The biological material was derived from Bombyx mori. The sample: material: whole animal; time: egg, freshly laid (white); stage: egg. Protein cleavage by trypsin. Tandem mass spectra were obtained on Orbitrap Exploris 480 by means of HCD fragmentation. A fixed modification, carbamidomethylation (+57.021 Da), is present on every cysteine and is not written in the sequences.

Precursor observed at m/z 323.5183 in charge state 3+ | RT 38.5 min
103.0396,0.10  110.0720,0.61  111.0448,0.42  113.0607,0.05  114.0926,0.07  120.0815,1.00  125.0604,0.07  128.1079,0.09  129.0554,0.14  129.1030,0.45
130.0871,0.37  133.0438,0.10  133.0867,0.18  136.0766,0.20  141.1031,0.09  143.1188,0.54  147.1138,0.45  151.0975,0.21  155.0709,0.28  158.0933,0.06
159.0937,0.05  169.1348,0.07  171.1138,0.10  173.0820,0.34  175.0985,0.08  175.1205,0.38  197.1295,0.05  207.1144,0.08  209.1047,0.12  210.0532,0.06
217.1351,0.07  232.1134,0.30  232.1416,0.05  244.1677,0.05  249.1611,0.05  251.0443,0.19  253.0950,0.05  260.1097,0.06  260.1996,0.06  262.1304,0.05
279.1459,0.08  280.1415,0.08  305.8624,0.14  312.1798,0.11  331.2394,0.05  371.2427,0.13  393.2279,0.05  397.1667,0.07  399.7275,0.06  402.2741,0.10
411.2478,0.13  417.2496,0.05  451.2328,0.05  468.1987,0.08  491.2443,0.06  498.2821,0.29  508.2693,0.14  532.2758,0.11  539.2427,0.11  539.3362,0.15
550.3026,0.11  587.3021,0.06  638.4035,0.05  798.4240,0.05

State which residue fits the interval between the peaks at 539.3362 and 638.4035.
That is a gap of 99.0673, so it matches valine (V) (residue mass 99.0684).

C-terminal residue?
Residue: lysine (K).

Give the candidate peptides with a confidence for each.
- AVCVHAALK (prob. 99%)

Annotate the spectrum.
147.1138 y1, 260.1996 y2, 331.2394 y3, 402.2741 y4, 539.3362 y5, 638.4035 y6, 798.4240 y7, 399.7275 y7²⁺, 171.1138 b2, 129.1030 y1-H2O, 130.0871 y1-NH3, 143.1188 a2, 280.1415 int(HAA), 393.2279 int(HAAL), 397.1667 int(CVH), 110.0720 immonium H, 133.0438 immonium C(cam)

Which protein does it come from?
AP-3 complex subunit delta (A0A8R2M0M0), residues 519 to 527.

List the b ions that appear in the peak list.
b2.

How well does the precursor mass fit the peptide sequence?
With a calculated m/z of 323.5164, the error comes to +5.9 ppm.

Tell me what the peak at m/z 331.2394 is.
m/z 331.2394 = y3; the last 3 residues (ALK), charge 1+.